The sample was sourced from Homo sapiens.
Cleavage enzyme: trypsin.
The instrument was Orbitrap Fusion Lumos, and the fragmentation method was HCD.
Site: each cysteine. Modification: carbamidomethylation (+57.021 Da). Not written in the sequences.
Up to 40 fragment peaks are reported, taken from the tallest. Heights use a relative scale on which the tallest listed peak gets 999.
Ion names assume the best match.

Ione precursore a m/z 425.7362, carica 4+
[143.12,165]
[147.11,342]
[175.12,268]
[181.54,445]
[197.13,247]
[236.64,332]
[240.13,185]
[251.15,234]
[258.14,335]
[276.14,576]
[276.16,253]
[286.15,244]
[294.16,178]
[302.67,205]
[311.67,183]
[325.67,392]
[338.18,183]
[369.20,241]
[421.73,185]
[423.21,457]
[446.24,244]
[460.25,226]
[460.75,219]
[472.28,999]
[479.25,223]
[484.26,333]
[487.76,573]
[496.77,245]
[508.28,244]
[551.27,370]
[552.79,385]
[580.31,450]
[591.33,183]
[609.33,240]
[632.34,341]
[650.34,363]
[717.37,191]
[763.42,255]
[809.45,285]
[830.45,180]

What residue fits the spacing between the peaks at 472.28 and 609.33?
Between the peaks lies a gap of 137.05, matching histidine (H), for which the residue mass is 137.06.

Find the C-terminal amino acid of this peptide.
Lysine (K).

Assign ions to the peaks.
147.11 [y_1]; 276.16 [y_2]; 472.28 [y_4]; 236.64 [y_4++]; 609.33 [y_5]; 809.45 [y_7]; 286.15 [b_2]; 423.21 [b_3]; 551.27 [b_4]; 276.14 [b_4++]; 650.34 [b_5]; 325.67 [b_5++]; 763.42 [b_6]; 446.24 [b_7++]; 496.77 [b_8++]; 258.14 [y_2-H2O]; 591.33 [y_5-H2O]; 460.25 [y_8-H2O++]; 460.75 [y_8-NH3++]; 487.76 [b_8-H2O++]; 197.13 [internal PV]; 338.18 [internal TVH]

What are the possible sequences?
ERHQVIQTVHPVEK
Confidence in the match: 0.99